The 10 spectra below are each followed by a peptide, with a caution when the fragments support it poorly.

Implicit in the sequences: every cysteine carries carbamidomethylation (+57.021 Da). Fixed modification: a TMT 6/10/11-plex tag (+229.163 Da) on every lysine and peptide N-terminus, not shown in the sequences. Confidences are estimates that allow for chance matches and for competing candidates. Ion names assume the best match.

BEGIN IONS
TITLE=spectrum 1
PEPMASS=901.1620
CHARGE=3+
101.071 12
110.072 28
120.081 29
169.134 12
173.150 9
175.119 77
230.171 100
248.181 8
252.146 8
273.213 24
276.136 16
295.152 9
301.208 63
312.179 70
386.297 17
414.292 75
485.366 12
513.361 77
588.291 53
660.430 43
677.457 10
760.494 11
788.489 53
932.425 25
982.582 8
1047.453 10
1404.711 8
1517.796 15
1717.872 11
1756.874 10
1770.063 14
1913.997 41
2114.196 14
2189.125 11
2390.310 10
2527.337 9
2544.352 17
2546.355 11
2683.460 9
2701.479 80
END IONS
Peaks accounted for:
175.119,y1 +R
312.179,y2 +H
588.291,y4 +FE
932.425,y7 +QTD
1047.453,y8 +D
1404.711,y9 +K
1517.796,y10 +L
1717.872,y12 +AE
1913.997,y14 +PV
2189.125,y16 +FQ
301.208,b1 +A
414.292,b2 +L
513.361,b3 +V
660.430,b4 +F
788.489,b5 +Q
1770.063,b12
2114.196,b15 +QTD
2390.310,b17 +FE
295.152,y2-NH3
273.213,a1
386.297,a2
485.366,a3
760.494,a5
2701.479,parent
276.136,int. FQ
101.071,imm Q
110.072,imm H
120.081,imm F
230.171,tag ion
Candidate sequences:
1) ALVFQPVAELKDQTDFEHR, confident
Mods: only the fixed ones
Chemical formula: C117[13C]8H195N29[15N]2O35
Error: +0.0 ppm
Backbone bonds with an ion: 13 of 18
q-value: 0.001

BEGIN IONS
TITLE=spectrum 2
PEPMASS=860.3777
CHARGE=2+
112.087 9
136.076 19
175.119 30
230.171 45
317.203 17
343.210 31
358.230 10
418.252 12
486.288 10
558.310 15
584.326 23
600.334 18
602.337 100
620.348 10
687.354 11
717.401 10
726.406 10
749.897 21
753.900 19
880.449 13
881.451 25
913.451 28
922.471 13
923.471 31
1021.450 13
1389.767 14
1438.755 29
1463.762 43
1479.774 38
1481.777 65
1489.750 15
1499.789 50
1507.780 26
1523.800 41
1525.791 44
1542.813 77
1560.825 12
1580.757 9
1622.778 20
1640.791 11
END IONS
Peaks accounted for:
175.119,y1 +R
343.210,y3 +PA
317.203,b1 +S
418.252,b2 +T
922.471,y8-H3PO4
602.337,b4-H3PO4
112.087,imm R-NH3
230.171,tag ion
Candidate sequences:
1) STTT(ph)PPRCS(ph)PAR, leaning
2) STT(ph)TPPRCS(ph)PAR, doubtful

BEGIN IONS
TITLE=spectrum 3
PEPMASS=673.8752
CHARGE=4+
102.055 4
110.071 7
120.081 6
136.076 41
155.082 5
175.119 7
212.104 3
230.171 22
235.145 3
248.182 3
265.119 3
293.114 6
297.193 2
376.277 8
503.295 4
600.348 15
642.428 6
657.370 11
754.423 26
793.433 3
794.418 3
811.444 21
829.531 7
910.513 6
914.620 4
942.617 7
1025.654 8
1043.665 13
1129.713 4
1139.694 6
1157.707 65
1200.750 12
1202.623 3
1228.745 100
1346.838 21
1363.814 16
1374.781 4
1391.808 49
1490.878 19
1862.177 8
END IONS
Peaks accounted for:
175.119,y1 +R
503.295,y5
600.348,y6 +P
657.370,y7 +G
754.423,y8 +P
811.444,y9 +G
910.513,y10 +V
1202.623,y12 +YE
829.531,b4
942.617,b5 +L
1043.665,b6 +T
1157.707,b7 +N
1228.745,b8 +A
1391.808,b9 +Y
1490.878,b10 +V
793.433,y9-H2O
794.418,y9-NH3
1025.654,b6-H2O
1139.694,b7-H2O
1374.781,b9-NH3
914.620,a5
1129.713,a7
1200.750,a8
1363.814,a9
155.082,int. GP
212.104,int. GPG
265.119,int. YE-CO
293.114,int. YE
102.055,imm E
136.076,imm Y
230.171,tag ion
Candidate sequences:
1) KAGNLTNAYVYEVGPGPGGITR, confident
Mods: only the fixed ones
Chemical formula: C115[13C]8H196N30[15N]2O35
Error: -1.2 ppm
Backbone bonds with an ion: 14 of 21
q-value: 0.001

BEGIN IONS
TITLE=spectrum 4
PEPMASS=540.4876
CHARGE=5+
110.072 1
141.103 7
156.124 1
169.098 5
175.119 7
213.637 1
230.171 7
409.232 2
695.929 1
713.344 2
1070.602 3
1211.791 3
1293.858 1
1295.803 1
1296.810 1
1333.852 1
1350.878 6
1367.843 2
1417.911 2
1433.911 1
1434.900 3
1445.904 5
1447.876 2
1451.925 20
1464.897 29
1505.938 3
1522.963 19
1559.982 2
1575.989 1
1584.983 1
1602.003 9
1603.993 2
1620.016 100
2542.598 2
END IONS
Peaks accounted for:
713.344,b5
1070.602,b6 +K
110.072,imm H
230.171,tag ion
Candidate sequences:
1) SHSGDKPYECKECGK, tentative

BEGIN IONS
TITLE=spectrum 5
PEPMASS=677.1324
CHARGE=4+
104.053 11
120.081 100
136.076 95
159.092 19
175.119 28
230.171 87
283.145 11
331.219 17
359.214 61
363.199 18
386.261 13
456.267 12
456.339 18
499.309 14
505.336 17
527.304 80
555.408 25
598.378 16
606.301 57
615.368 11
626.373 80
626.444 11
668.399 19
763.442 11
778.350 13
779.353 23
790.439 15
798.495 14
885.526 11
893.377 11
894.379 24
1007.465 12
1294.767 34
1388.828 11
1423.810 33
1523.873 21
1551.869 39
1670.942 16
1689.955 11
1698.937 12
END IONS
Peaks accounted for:
175.119,y1 +R
1388.828,y10
1689.955,y13 +DSV
456.339,b2 +IL
555.408,b3 +V
626.444,b4 +A
798.495,b6 +GD
885.526,b7 +S
104.053,imm M
230.171,tag ion
Candidate sequences:
1) ILVAGDSMDSVKQSAALCLLR, fairly confident
Mods: only the fixed ones
Chemical formula: C111[13C]8H207N29[15N]2O35S2
Error: -0.6 ppm
Backbone bonds with an ion: 8 of 20
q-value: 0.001

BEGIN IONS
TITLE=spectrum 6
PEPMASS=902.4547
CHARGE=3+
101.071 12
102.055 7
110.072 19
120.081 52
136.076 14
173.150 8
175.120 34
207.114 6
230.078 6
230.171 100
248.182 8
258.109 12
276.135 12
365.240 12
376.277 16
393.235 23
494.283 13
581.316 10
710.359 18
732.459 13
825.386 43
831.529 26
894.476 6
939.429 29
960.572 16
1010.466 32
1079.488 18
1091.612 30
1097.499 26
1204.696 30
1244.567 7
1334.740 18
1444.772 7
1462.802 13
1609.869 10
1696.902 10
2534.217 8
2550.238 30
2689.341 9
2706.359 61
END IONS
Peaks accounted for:
175.120,y1 +R
732.459,y4 +AKE
831.529,y5 +V
960.572,y6 +E
1091.612,y7 +M
1204.696,y8 +I
393.235,b1 +Y
494.283,b2 +T
581.316,b3 +S
710.359,b4 +E
825.386,b5 +D
939.429,b6 +N
1010.466,b7 +A
1097.499,b8 +S
1244.567,b9 +F
1444.772,y10-NH3
1079.488,b8-H2O
365.240,a1
230.078,int. DN
258.109,int. QE
276.135,int. FQ
101.071,imm Q
102.055,imm E
120.081,imm F
136.076,imm Y
230.171,tag ion
Candidate sequences:
1) YTSEDNASFQEIMEVAKER, confident
Mods: only the fixed ones
Chemical formula: C111[13C]8H187N27[15N]2O40S
Error: +0.1 ppm
Backbone bonds with an ion: 15 of 18
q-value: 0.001

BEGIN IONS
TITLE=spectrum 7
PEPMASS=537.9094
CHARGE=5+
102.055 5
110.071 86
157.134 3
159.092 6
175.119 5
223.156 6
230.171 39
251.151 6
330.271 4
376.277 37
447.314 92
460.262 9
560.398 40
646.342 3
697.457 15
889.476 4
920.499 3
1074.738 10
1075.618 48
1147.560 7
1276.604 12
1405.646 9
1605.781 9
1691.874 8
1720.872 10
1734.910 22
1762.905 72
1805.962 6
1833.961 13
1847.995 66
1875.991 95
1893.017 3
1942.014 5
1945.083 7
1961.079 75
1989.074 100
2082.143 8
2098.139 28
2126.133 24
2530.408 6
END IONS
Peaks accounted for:
376.277,y1 +K
447.314,y2 +A
560.398,y3 +L
697.457,y4 +H
460.262,b2 +TE
646.342,b3 +W
889.476,b5 +SR
1147.560,b7 +EE
1276.604,b8 +E
1405.646,b9 +E
1762.905,b10 +K
1875.991,b11 +L
1989.074,b12 +L
2126.133,b13 +H
1734.910,a10
1847.995,a11
1961.079,a12
2098.139,a13
223.156,int. LH-CO
251.151,int. LH
102.055,imm E
110.071,imm H
159.092,imm W
230.171,tag ion
Candidate sequences:
1) TEWSREEEEKLLHLAK, confident
Mods: only the fixed ones
Chemical formula: C112[13C]12H200N27[15N]3O35
Error: +0.0 ppm
Backbone bonds with an ion: 12 of 15
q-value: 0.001

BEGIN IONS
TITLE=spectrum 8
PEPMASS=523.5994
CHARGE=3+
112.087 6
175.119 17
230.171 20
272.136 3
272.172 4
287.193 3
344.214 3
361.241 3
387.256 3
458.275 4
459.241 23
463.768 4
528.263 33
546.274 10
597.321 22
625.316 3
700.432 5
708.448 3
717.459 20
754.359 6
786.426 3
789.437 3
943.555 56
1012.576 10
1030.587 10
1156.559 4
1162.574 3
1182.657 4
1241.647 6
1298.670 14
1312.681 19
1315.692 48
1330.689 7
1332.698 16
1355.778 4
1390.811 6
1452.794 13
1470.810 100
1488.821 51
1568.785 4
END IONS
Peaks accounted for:
175.119,y1 +R
717.459,y4 +AKN
943.555,y6 +PE
287.193,b1 +G
344.214,b2 +G
459.241,b3 +D
272.136,y2-NH3
700.432,y4-NH3
463.768,y6-NH3++
1012.576,y7-H3PO4
528.263,b4-H3PO4
625.316,b5-H3PO4
754.359,b6-H3PO4
1182.657,b8-H3PO4
1568.785,parent
112.087,imm R-NH3
230.171,tag ion
Candidate sequences:
1) GGDS(ph)PEAKNR, confident
Mods: phosphorylation on S4
Chemical formula: C56[13C]8H108N17[15N]2O24P
Error: +0.2 ppm
Backbone bonds with an ion: 6 of 9
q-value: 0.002

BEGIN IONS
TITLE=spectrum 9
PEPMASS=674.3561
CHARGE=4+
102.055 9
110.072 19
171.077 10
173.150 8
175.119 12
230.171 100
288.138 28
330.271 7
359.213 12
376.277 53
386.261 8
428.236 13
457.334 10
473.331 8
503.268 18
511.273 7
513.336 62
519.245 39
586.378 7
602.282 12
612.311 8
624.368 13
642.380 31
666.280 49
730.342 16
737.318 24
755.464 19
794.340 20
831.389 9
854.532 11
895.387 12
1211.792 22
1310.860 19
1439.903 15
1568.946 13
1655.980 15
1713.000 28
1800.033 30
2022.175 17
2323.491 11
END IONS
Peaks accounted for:
376.277,y1 +K
513.336,y2 +H
642.380,y3 +E
755.464,y4 +L
854.532,y5 +V
1211.792,y6 +K
1310.860,y7 +V
1439.903,y8 +E
1568.946,y9 +E
1655.980,y10 +S
1713.000,y11 +G
1800.033,y12 +S
359.213,b1 +E
519.245,b2 +C
666.280,b3 +M(ox)
737.318,b4 +A
794.340,b5 +G
895.387,b6 +T
624.368,y3-H2O
602.282,b3-CH4SO
730.342,b5-CH4SO
831.389,b6-CH4SO
457.334,int. VK
586.378,int. EVK
102.055,imm E
110.072,imm H
230.171,tag ion
Candidate sequences:
1) ECM(ox)AGTSGSEEVKVLEHK, confident
Mods: oxidation on M3
Chemical formula: C105[13C]12H195N26[15N]3O38S2
Error: -0.7 ppm
Backbone bonds with an ion: 17 of 17
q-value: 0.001

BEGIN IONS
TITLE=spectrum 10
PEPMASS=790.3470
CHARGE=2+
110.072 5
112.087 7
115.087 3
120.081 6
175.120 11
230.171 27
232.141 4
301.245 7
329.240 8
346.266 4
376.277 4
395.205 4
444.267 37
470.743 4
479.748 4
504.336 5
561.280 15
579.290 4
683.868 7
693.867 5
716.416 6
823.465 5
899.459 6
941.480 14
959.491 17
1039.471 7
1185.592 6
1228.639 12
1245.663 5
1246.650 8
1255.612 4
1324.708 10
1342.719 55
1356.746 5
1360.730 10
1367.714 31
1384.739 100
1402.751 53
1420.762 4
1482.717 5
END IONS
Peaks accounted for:
175.120,y1 +R
232.141,y2 +G
395.205,y3 +Y
329.240,b1 +V
444.267,b2 +D
561.280,y5-H3PO4
823.465,b6-H3PO4
301.245,a1
112.087,imm R-NH3
230.171,tag ion
Candidate sequences:
1) VDGPRS(ph)PS(ph)YGR, confident
Mods: phosphorylation on S6 and phosphorylation on S8
Chemical formula: C58[13C]4H101N18[15N]O25P2
Error: -0.1 ppm
Backbone bonds with an ion: 5 of 10

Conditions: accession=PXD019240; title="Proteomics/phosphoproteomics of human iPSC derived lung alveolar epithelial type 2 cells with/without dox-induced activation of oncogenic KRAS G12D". Sample: Homo sapiens. The peptides result from digestion with trypsin. MS instrument: Q Exactive HF-X. Fragments with a clear isotope pattern were recalculated as singly charged ions.